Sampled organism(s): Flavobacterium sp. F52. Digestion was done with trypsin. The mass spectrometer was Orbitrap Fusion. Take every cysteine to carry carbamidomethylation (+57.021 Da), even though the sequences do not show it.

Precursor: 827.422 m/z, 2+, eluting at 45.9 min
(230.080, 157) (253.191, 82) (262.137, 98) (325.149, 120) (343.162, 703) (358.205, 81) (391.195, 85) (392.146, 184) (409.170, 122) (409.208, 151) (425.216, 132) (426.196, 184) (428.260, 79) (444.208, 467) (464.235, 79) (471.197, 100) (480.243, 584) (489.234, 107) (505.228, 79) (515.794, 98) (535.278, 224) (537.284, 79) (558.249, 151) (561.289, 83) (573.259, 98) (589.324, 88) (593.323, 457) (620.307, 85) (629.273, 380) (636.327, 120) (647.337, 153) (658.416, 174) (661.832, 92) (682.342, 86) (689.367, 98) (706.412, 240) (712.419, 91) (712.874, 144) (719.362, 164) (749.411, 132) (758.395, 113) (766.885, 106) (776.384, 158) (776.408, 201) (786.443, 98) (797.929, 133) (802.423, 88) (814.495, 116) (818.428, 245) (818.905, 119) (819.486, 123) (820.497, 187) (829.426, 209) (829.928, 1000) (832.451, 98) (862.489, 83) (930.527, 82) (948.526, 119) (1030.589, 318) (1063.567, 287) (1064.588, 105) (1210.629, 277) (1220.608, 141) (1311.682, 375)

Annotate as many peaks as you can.
m/z 262.137: y2 +DK
m/z 409.208: y3 +F
m/z 480.243: y4 +A
m/z 593.323: y5 +L
m/z 706.412: y6 +L
m/z 819.486: y7 +L
m/z 948.526: y8 +E
m/z 1063.567: y9 +D
m/z 1210.629: y10 +F
m/z 1311.682: y11 +T
m/z 712.874: y12^2 +L
m/z 230.080: b2 +ND
m/z 343.162: b3 +L
m/z 444.208: b4 +T
m/z 391.195: y3-18
m/z 930.527: y8-18
m/z 647.337: y11-18^2
m/z 325.149: b3-18
m/z 426.196: b4-18
m/z 573.259: b5-18
m/z 818.428: precursor-18^2
m/z 818.905: precursor-17^2
m/z 392.146: internal FDE
m/z 505.228: internal FDEL

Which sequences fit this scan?
- NDLTFDELLLAFDK, 99%

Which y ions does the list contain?
y2, y3, y4, y5, y6, y7, y8, y9, y10, y11 and y12.